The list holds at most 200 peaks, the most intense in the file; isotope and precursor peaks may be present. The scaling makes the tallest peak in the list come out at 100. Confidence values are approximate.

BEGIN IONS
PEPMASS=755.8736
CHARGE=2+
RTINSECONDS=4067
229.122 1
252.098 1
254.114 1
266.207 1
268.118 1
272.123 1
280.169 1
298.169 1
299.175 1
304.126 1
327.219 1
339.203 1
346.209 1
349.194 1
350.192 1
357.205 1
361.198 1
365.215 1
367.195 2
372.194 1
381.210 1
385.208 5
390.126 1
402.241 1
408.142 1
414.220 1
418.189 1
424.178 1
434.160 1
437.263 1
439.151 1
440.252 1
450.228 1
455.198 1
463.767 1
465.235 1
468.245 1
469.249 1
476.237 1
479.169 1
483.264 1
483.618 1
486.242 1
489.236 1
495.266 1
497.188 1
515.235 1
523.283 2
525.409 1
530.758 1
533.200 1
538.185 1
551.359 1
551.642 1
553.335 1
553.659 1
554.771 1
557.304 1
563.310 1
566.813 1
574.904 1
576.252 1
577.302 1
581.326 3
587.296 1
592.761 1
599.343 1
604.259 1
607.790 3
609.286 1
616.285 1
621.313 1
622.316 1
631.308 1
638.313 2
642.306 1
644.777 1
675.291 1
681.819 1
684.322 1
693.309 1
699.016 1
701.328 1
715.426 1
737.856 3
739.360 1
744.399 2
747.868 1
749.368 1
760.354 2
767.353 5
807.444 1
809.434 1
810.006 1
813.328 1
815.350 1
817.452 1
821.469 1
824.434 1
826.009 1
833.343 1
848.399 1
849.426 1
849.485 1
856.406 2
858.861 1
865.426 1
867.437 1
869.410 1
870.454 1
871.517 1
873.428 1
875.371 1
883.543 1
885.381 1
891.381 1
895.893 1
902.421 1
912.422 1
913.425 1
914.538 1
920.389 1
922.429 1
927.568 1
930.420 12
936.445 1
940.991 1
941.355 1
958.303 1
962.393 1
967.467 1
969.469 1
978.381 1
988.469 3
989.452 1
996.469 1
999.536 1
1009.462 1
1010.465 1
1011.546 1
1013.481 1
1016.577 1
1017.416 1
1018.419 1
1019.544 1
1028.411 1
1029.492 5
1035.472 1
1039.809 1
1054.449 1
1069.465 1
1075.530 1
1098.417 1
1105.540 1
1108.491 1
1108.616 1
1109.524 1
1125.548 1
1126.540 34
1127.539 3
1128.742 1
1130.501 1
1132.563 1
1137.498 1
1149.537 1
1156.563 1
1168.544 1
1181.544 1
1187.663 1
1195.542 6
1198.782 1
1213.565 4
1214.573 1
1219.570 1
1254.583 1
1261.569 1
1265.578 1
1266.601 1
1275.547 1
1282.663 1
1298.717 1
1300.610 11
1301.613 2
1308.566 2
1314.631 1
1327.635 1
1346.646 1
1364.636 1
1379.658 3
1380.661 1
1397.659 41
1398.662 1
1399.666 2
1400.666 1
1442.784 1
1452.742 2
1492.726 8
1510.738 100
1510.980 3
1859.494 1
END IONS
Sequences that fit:
1. LPSSPVYEDAASFK	high
Mods: none | Monoisotopic mass: 1509.7351 Da | Matched intensity: 72% | Backbone bonds with an ion: 11 of 13 | Source protein: Src substrate cortactin (CTTN, Q14247) | Location: 415-428 | Order not fixed by the main ion series: S12-F13
Fragment annotation: int(PSS-H2O) (254.114); int(PSS) (272.123); b3-H2O (280.169); b4-H2O (367.195); y3 (381.210); b4 (385.208); int(YED-H2O) (390.126); int(YED) (408.142); int(PSSPV) (468.245); int(PSSPV) M+1 (469.249); int(PVYE) (489.236); y5 (523.283); a6 (553.335); y10-H2O 2+ (554.771); b6-H2O (563.310); b6 (581.326); int(PVYED) (604.259); int(PSSPVY) (631.308); y6 (638.313); b7 (744.399); y7 (767.353); b8 (873.428); y8-H2O (912.422); y8-H2O M+1 (913.425); y8 (930.420); b9 (988.469); y9 (1029.492); y10-NH3 (1109.524); y10 (1126.540); y10 M+1 (1127.539); y11-H2O (1195.542); y11 (1213.565); y11 M+1 (1214.573); y12 (1300.610); y12 M+1 (1301.613); b13-H2O (1346.646); b13 (1364.636); y13-H2O (1379.658); y13-H2O M+1 (1380.661); y13 (1397.659); y13 M+1 (1398.662); p (1510.738)

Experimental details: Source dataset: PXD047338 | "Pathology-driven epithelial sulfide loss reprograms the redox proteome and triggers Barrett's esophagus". The sample analysed here came from Homo sapiens. Recorded for this sample: material: esophageal biopsy. The protein sample was treated with trypsin for digestion. MS/MS acquired on timsTOF Pro 2.